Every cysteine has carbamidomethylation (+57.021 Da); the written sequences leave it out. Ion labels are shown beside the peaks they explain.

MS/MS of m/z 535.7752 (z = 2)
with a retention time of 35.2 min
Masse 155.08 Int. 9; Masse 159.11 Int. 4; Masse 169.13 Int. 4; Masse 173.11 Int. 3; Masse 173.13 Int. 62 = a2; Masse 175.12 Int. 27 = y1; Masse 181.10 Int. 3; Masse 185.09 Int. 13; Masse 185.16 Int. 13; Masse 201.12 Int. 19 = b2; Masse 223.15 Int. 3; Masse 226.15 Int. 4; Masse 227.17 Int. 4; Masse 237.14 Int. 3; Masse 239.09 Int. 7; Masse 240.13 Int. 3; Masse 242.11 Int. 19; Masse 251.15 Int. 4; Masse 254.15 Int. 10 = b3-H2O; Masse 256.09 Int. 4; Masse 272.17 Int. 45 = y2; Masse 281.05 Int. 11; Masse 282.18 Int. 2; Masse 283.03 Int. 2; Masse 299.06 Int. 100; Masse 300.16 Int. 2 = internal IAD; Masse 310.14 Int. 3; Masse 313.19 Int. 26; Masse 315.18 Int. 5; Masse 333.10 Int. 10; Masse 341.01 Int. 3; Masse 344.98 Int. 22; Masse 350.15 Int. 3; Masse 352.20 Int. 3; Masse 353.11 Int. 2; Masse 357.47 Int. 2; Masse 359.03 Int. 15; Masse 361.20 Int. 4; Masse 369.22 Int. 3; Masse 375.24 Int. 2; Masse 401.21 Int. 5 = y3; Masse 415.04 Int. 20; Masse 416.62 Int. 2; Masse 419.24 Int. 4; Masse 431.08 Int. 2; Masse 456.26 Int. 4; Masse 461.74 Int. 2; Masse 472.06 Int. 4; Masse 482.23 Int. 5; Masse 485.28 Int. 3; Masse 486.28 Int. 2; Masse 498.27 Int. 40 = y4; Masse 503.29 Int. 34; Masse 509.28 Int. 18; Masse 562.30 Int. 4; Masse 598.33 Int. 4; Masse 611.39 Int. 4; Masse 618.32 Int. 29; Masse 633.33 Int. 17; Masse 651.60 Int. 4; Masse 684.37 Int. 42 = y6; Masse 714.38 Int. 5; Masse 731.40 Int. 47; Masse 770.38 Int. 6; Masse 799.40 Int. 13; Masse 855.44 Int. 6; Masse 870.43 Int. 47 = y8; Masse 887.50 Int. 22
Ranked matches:
  SIADSVPEPR (50%)
  SIGESVPEPR (45%)

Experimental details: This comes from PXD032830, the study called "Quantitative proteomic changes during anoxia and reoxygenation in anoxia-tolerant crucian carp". Sample details: organism: Carassius carassius. Protease for the digest: trypsin. What were the spectra measured on? Q Exactive.